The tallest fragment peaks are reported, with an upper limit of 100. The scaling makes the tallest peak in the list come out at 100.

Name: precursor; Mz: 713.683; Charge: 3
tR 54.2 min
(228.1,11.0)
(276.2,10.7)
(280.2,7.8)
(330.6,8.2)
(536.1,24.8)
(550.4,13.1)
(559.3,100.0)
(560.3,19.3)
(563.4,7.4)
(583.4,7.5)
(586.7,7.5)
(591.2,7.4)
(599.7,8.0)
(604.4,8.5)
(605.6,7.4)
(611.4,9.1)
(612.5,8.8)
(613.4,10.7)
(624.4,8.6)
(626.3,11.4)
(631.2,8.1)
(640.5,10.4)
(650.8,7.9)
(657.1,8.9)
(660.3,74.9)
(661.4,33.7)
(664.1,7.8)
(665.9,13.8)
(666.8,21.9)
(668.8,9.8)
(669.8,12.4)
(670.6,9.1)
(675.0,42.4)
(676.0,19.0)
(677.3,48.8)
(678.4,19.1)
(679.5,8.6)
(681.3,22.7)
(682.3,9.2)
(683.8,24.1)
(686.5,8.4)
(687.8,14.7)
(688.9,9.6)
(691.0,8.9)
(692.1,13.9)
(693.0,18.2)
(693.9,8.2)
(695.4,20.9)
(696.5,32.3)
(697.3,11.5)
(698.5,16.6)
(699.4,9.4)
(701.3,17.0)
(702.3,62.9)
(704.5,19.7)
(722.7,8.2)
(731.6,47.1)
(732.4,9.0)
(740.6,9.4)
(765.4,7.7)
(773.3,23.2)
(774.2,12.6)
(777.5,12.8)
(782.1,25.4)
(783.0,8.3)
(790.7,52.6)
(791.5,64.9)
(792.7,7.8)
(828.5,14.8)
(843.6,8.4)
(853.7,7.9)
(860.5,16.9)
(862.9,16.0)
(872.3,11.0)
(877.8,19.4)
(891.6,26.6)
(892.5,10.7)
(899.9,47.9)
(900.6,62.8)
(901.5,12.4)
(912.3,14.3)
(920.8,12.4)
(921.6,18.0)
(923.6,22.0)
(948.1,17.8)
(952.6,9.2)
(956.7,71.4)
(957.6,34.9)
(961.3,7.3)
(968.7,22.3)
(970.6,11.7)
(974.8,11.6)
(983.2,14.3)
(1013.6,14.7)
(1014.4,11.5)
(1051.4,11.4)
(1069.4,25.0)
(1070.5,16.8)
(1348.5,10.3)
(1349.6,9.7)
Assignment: INIGSTFKDDEEINM[Oxidation]QIR
Est. probability: 0.99
PTMs: oxidation on M15
Chemical formula: C90H147N25O33S
Theoretical neutral mass: 2138.0314 Da
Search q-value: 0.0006
Neutral mass: 2138.027 Da
Assignments: 228.1 b2, 563.4 y4, 660.3 y5-NH3, 661.4 y5-NH3 isotope, 675.0 b12++, 677.3 y5, 678.4 y5 isotope, 731.6 b13++, 777.5 y12++, 790.7 y6, 843.6 b8-H2O, 853.7 b15-H2O++, 899.9 y15++, 956.7 y16++, 983.2 b17++, 1013.6 y17++

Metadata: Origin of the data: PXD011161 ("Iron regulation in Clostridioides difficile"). The sample was sourced from Clostridioides difficile 050-P50-2011. Proteins were subjected to digestion with trypsin. Instrument: LTQ Orbitrap Elite (fragmentation by CID). Low-resolution MS/MS; allow 0.5 m/z on fragment masses.